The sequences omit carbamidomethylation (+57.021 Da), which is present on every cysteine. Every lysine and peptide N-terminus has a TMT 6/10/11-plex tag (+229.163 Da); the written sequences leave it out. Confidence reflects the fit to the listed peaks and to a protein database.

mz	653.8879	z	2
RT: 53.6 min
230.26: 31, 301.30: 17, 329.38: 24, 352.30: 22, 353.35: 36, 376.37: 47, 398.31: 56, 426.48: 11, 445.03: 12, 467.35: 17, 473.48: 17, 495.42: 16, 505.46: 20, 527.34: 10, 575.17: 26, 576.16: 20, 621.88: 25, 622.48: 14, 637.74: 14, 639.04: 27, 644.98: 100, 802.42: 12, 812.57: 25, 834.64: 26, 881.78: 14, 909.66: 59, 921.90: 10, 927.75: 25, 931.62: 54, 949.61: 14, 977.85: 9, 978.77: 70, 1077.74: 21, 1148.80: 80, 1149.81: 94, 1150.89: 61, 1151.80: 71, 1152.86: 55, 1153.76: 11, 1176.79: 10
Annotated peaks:
mz,ion
376.37,y1 +K
527.34,y2 +E[+21.9819]
834.64,y5 +PPL
978.77,y7 +GS
329.38,b1 +V
473.48,b3 +GS
931.62,b7
622.48,y3-H2O
301.30,a1
644.98,precursor-H2O^2+
Best candidate: VGSPPLEK plus a sodium ion in place of a proton (+21.982 Da), site not determined
Match probability: 90%
Could also be: none
From protein: Trifunctional enzyme subunit beta, mitochondrial (Hadhb, Q99JY0) | Location: 410-417 | Measured neutral mass: 1305.761 Da

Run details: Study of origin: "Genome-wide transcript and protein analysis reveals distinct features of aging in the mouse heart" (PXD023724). Taxon: Mus musculus. Digestion was done with trypsin. Instrument = Orbitrap Fusion; fragmentation = CID. Expect fragment mass errors of up to 0.5 m/z.